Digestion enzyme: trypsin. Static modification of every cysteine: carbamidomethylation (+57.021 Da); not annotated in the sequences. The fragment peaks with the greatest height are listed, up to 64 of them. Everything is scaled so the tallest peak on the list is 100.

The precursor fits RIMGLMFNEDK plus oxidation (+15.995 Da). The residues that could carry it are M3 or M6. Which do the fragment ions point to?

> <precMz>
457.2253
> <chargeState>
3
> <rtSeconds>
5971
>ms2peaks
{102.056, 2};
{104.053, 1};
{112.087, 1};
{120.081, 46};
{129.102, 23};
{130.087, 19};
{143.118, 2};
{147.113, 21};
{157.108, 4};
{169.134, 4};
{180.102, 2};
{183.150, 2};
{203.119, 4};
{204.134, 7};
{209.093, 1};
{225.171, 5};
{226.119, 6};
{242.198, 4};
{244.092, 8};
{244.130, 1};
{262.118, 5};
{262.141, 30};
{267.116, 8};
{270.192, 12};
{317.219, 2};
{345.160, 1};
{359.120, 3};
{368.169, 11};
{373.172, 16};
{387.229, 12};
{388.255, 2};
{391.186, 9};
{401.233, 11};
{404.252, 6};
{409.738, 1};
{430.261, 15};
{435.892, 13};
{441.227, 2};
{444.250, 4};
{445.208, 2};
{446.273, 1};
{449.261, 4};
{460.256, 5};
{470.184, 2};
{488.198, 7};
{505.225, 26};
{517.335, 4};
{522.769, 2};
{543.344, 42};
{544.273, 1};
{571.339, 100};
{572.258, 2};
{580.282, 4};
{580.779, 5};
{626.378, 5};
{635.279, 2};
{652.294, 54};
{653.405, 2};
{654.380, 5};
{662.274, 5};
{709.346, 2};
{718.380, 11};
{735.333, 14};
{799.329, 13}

The evidence from b3 at 401.233, b5 at 571.339 and y6 at 799.329 fits M6 and not M3. M6 carries the modification: RIMGLM[+15.9949]FNEDK.

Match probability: 99%
Assigned peaks: 102.056: imm E, 104.053: imm M, 112.087: imm R-17, 120.081: imm F, 129.102: y1-18, 130.087: y1-17, 147.113: y1, 242.198: a2, 244.092: internal NE, 244.130: y2-18, 262.118: internal FN, 262.141: y2, 270.192: b2, 359.120: internal NED, 373.172: y3-18, 391.186: y3, 401.233: b3, 435.892: parent-64^3+, 441.227: b4-17, 488.198: y4-17, 505.225: y4, 543.344: a5, 571.339: b5, 652.294: y5, 654.380: b6-64, 718.380: b6, 735.333: y6-64, 799.329: y6